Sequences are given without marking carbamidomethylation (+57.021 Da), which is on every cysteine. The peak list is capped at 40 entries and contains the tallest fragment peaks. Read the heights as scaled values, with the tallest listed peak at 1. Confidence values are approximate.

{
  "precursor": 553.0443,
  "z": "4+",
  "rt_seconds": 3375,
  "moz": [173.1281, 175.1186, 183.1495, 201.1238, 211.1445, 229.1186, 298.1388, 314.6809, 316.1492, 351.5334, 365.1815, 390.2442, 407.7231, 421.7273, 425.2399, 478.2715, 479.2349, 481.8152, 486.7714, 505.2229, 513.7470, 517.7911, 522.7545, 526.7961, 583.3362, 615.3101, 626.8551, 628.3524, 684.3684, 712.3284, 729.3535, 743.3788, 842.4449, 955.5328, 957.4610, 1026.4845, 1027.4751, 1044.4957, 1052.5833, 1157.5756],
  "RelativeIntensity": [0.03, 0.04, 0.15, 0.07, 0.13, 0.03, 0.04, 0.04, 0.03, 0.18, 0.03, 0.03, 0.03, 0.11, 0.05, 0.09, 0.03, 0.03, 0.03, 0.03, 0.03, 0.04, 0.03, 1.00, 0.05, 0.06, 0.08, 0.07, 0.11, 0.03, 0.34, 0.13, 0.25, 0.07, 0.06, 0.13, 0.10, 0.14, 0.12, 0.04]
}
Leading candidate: N[Deamidated]LRETNLDSLPLVDTHSKR (confidence 95%)
Mods: deamidation on N1
Calculated mass: 2208.1499 Da
Precursor error: -0.8 ppm
Bond coverage: 13 of 18
Protein match: Vimentin (VIM, P08670)
Location: 422-440
Taxon: Homo sapiens
Fragment annotation: 175.1186: y1 +R, 390.2442: y3 +SK, 628.3524: y5 +TH, 314.6809: y5²⁺, 743.3788: y6 +D, 955.5328: y8 +LV, 478.2715: y8²⁺, 1052.5833: y9 +P, 526.7961: y9²⁺, 351.5334: y9³⁺, 583.3362: y10²⁺ +L, 626.8551: y11²⁺ +S, 229.1186: b2 +N[Deamidated]L, 615.3101: b5 +RET, 729.3535: b6 +N, 365.1815: b6²⁺, 842.4449: b7 +L, 421.7273: b7²⁺, 957.4610: b8 +D, 479.2349: b8²⁺, 1044.4957: b9 +S, 522.7545: b9²⁺, 1157.5756: b10 +L, 684.3684: b12²⁺ +PL, 517.7911: y9-H2O²⁺, 712.3284: b6-NH3, 1026.4845: b9-H2O, 1027.4751: b9-NH3, 513.7470: b9-H2O²⁺, 201.1238: a2, 183.1495: LP-CO internal, 211.1445: LP internal, 298.1388: LDS-H2O internal, 316.1492: LDS internal, 425.2399: PLVD internal

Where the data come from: The sample was sourced from Homo sapiens. The method of fragmentation was HCD.